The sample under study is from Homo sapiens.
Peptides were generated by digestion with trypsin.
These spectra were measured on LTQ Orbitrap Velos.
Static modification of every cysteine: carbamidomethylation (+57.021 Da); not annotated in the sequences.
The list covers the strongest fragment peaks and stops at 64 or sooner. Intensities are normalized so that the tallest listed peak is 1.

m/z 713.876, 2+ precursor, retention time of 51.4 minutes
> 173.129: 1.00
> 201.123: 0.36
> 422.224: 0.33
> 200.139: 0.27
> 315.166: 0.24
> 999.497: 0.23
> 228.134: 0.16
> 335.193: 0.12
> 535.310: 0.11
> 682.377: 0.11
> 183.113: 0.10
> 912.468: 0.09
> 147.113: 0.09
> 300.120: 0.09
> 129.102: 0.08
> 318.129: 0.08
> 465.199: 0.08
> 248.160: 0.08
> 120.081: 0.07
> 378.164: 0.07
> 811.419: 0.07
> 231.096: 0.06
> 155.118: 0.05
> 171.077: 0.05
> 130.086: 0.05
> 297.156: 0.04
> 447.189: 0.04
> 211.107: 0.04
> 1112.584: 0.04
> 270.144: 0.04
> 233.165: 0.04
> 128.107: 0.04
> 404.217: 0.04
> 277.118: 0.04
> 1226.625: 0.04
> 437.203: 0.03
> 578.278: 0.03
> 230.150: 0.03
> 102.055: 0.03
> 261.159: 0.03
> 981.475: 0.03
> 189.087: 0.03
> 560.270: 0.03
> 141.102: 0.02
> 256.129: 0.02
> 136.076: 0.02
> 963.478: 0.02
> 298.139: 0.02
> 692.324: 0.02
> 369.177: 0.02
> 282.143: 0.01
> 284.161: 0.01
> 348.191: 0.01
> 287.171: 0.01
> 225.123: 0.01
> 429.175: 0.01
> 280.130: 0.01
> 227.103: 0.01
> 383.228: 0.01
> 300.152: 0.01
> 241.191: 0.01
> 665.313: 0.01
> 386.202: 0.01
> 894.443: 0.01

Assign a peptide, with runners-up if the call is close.
SLNLSTEFISSTK
Est. probability: 99%

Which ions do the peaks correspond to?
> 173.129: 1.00 a2
> 201.123: 0.36 b2
> 422.224: 0.33 y4
> 200.139: 0.27 internal-LN-CO
> 315.166: 0.24 b3
> 999.497: 0.23 y9
> 228.134: 0.16 internal-LN
> 335.193: 0.12 y3
> 535.310: 0.11 y5
> 682.377: 0.11 y6
> 183.113: 0.10 b2-H2O
> 912.468: 0.09 y8
> 147.113: 0.09 y1
> 300.120: 0.09 internal-STE-H2O
> 129.102: 0.08 y1-H2O
> 318.129: 0.08 internal-STE
> 465.199: 0.08 internal-STEF
> 248.160: 0.08 y2
> 120.081: 0.07 F immonium
> 378.164: 0.07 internal-TEF
> 811.419: 0.07 y7
> 231.096: 0.06 internal-TE
> 155.118: 0.05 ?
> 171.077: 0.05 internal-ST-H2O
> 130.086: 0.05 y1-NH3
> 297.156: 0.04 b3-H2O
> 447.189: 0.04 ?
> 211.107: 0.04 ?
> 1112.584: 0.04 y10
> 270.144: 0.04 ?
> 233.165: 0.04 internal-FI-CO
> 128.107: 0.04 ?
> 404.217: 0.04 y4-H2O
> 277.118: 0.04 internal-EF
> 1226.625: 0.04 y11
> 437.203: 0.03 ?
> 578.278: 0.03 ?
> 230.150: 0.03 y2-H2O
> 102.055: 0.03 E immonium
> 261.159: 0.03 internal-FI
> 981.475: 0.03 ?
> 189.087: 0.03 internal-ST
> 560.270: 0.03 ?
> 141.102: 0.02 ?
> 256.129: 0.02 ?
> 136.076: 0.02 ?
> 963.478: 0.02 ?
> 298.139: 0.02 b3-NH3
> 692.324: 0.02 ?
> 369.177: 0.02 ?
> 282.143: 0.01 ?
> 284.161: 0.01 ?
> 348.191: 0.01 internal-FIS
> 287.171: 0.01 a3
> 225.123: 0.01 ?
> 429.175: 0.01 ?
> 280.130: 0.01 ?
> 227.103: 0.01 ?
> 383.228: 0.01 ?
> 300.152: 0.01 ?
> 241.191: 0.01 ?
> 665.313: 0.01 ?
> 386.202: 0.01 ?
> 894.443: 0.01 ?

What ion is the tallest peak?
The peak at m/z 173.129 is assigned to a2, which represents the first 2 residues (SL), charge 1+, minus CO.

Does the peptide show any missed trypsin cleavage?
No, none.

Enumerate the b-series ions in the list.
b2 and b3.

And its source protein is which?
Serpin B5 (SERPINB5, P36952), residues 97 to 109.